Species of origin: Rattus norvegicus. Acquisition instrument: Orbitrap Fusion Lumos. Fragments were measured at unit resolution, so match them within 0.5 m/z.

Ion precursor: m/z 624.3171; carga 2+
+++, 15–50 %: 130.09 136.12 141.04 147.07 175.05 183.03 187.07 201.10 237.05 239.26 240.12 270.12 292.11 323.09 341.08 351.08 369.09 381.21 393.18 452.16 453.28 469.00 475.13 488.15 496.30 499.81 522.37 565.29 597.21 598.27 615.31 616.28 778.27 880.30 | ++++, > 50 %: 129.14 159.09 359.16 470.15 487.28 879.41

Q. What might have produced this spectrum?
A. [Ammonia-loss]-QASVTYQKPDK (0.99)

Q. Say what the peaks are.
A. y1-H2O 129.14, imm. Y 136.12, y1 147.07, b2 183.03, b3 270.12, b4-H2O 351.08, y3 359.16, b4 369.09, b5-H2O 452.16, b5 470.15, y4 487.28, y4 13C 488.15, y5-H2O 597.21, y6 778.27, y7 879.41, y7 13C 880.30

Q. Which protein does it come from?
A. Syndecan-3 (Sdc3, P33671), residues 426 to 436.

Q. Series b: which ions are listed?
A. b2, b3, b4 and b5.

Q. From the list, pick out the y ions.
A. y1, y3, y4, y6 and y7.